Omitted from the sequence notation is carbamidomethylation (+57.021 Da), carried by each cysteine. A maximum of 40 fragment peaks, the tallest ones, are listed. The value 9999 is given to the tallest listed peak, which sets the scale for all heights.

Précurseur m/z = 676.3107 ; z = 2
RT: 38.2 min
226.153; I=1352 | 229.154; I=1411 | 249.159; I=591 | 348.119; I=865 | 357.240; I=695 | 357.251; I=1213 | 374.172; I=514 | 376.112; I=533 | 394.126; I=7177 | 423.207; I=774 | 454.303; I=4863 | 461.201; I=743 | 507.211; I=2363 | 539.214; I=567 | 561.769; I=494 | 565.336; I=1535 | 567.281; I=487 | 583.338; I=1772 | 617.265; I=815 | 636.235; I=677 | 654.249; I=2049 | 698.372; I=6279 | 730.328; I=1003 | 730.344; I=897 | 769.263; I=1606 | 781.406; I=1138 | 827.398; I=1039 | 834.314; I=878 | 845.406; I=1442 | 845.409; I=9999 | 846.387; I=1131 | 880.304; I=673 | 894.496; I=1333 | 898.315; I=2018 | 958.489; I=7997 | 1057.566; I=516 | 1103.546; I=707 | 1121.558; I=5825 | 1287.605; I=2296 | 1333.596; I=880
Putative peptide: DDYLM[Oxidation]DEPKPL (confidence 99%)
Modified residues: oxidation on M5
Mass error: +4.1 ppm
Bond coverage: 8 of 10
Measured neutral mass: 1350.607 Da
Order taken from the database: P10-L11
Peaks accounted for: 845.41: y7+, 958.49: y8+, 394.13: b3+, 698.37: y6+, 1121.56: y9+, 454.30: y4+, 507.21: b4+, 654.25: b5+, 898.32: b7+, 583.34: y5+, 769.26: b6+, 565.34: y5-H2O+, 229.15: y2+, 226.15: internal-PK, 894.50: y8-CH4SO+, 357.25: y3+, 781.41: y7-CH4SO+, 827.40: y7-H2O+, 834.31: b7-CH4SO+, 423.21: y7++, 1103.55: y9-H2O+, 636.24: b5-H2O+, 880.30: b7-H2O+, 376.11: b3-H2O+

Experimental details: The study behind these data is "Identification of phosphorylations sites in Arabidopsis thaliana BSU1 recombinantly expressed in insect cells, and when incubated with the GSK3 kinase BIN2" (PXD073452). The specimen is from Arabidopsis thaliana. The protease used was chymotrypsin.